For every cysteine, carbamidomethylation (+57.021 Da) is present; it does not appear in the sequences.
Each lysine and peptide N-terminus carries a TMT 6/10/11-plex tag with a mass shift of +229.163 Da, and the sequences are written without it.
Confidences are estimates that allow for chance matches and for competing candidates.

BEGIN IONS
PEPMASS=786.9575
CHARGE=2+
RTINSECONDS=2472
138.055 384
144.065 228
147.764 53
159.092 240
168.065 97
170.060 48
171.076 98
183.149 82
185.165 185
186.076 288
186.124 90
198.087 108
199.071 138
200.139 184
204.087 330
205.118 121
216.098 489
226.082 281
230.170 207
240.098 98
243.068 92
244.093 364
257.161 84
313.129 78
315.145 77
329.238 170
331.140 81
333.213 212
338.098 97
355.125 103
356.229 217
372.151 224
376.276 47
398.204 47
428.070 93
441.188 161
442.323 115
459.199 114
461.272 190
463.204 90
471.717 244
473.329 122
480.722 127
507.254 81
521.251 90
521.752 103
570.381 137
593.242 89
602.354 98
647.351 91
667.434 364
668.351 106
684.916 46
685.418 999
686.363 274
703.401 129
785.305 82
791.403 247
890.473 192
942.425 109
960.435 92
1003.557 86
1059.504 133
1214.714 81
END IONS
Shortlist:
1. VLCT[Glycan:O-HexNAc1]PPPK | 0.90
Mods: O-linked sugar of composition HexNAc1 on T4
Formula: C65[13C]8H123N13[15N]2O20S
Calculated monoisotopic mass: 1571.8999 Da
Protein match: Membrane cofactor protein (CD46, P15529)
Order not shown by the fragments: none
Matched peaks:
* 138.055 = oxonium HexNAc fragment
* 144.065 = oxonium HexNAc fragment
* 168.065 = oxonium HexNAc-2H2O
* 186.076 = oxonium HexNAc-H2O
* 204.087 = oxonium HexNAc
* 230.170 = cleaved tag
* 329.238 = b1
* 376.276 = y1
* 442.323 = b2
* 473.329 = y2
* 570.381 = y3
* 602.354 = b3
* 667.434 = y4
* 685.418 = Y0^2
* 703.401 = b4

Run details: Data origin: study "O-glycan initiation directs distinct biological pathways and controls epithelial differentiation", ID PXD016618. Sample from Homo sapiens. Experimental condition: run type: fraction series; strain: HaCaT; material: keratinocyte cell line; extract: Jacalin lectin enriched desialylated O-glycopeptides; method: TMT10plex, Orbitrap Fusion, HCD/ETD; mixed conditions: wild type, GALNT1 knockout, GALNT2 knockout, GALNT3 knockout (three clones each); fraction: high pH fraction 7. Digested with trypsin.